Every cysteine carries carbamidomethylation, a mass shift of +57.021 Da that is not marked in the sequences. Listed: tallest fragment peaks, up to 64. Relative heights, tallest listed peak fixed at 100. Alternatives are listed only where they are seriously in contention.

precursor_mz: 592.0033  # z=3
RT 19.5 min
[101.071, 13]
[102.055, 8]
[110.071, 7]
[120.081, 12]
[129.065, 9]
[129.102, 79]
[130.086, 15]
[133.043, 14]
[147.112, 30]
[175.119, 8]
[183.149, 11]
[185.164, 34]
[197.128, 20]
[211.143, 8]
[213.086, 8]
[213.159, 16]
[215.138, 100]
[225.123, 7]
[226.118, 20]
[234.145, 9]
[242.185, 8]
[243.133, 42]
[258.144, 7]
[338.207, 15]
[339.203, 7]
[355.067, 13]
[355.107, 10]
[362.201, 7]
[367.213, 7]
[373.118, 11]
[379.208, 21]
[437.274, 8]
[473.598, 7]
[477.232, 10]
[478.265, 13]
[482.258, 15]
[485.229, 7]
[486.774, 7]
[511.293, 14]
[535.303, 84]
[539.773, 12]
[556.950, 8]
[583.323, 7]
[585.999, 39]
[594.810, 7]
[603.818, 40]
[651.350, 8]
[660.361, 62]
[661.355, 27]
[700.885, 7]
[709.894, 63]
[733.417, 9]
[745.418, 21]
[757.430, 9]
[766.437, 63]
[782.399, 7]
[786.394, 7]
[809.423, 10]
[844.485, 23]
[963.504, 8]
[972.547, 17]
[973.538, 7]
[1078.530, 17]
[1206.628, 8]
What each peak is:
147.112 y1 +K
234.145 y2 +S
362.201 y3 +Q
477.232 y4 +D
733.417 y6 +KK
367.213 y6++
963.504 y8 +TE
482.258 y8++
1078.530 y9 +D
539.773 y9++
1206.628 y10 +K
603.818 y10++
660.361 y11++ +I
709.894 y12++ +V
473.598 y12+++
766.437 y13++ +I
511.293 y13+++
243.133 b2 +EI
129.102 y1-H2O
130.086 y1-NH3
594.810 y10-H2O++
651.350 y11-H2O++
700.885 y12-H2O++
757.430 y13-H2O++
225.123 b2-H2O
338.207 b3-H2O
437.274 b4-H2O
102.055 a1
215.138 a2
585.999 p-H2O+++
185.164 internal IV-CO
213.159 internal IV
242.185 internal IK
258.144 internal EK
101.071 imm. Q
Interpretation: EIIVIKDTEKKDQSK, 0.99
PTMs: none; Precursor error: -0.2 ppm; Intensity explained: 65%; Source protein: A-kinase anchor protein 4 (AKAP4, Q5JQC9); Residues: 78-92; Measured neutral mass: 1772.988 Da; Residues the ladder does not order: E1-I2, T8-E9

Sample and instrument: Origin (species): Homo sapiens. The sample was digested using trypsin. Fragmentation was done with HCD.